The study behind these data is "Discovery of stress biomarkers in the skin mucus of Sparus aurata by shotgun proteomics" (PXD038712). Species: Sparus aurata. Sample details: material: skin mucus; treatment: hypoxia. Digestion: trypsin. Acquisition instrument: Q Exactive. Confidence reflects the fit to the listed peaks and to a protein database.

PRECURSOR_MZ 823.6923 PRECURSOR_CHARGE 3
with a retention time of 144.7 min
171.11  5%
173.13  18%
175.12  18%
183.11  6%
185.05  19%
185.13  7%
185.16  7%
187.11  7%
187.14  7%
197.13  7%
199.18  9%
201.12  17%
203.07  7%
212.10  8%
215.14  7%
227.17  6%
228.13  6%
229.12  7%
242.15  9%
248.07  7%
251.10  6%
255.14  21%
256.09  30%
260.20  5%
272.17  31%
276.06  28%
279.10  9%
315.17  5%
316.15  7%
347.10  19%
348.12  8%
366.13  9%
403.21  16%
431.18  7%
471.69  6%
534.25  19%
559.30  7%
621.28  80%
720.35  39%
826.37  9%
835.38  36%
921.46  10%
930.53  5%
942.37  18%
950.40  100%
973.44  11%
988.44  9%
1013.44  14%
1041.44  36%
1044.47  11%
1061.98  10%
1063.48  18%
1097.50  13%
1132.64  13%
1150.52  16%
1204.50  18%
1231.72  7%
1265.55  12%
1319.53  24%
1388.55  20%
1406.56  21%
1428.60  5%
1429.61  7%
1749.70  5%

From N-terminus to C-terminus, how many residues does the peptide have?
20 residues.

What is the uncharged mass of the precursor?
2468.055 Da, i.e. (m/z − 1.00728) × 3.

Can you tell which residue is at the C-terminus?
Arginine (R)

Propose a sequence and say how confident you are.
DC(+57.02)AFYREVYDSIDDVSMMPR
Conf.: secure

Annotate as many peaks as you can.
950.40 is y8, 621.28 is y5, 720.35 is y6, 835.38 is y7, 1041.44 is b8, 272.17 is y2, 276.06 is b2, 1319.53 is b10, 1406.56 is b11, 255.14 is y2-NH3, 1388.55 is b11-H2O, 534.25 is y4, 185.05 is DS-H2O internal, 347.10 is b3, 1063.48 is y9, 1204.50 is b9, 173.13 is SI-CO internal, 942.37 is b7, 175.12 is y1, 201.12 is SI internal, 403.21 is y3, 1150.52 is y10, 1013.44 is a8, 1097.50 is y18^2, 1265.55 is y11, 1061.98 is y17^2, 366.13 is YDS internal, 988.44 is y16^2, 279.10 is YD internal, 348.12 is YDS-H2O internal, 187.11 is VS internal, 316.15 is DSI internal, 248.07 is a2, 229.12 is EV internal, 1429.61 is y12 M+1, 431.18 is DSID internal, 203.07 is DS internal, 471.69 is b7^2, 251.10 is YD-CO internal, 183.11 is SI-H2O internal, 1428.60 is y12, 1749.70 is b14

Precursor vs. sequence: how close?
That is an error of +4.2 ppm, since the calculated m/z is 823.6888.

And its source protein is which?
Envoplakin a (evpla, A0A671YGU6), residues 114 to 133.

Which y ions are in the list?
y1, y2, y3, y4, y5, y6, y7, y8, y9, y10, y11, y12, y16, y17 and y18.

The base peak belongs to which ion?
The peak at m/z 950.40 comes from y8, that is, the last 8 residues (DDVSMMPR), charge 1+.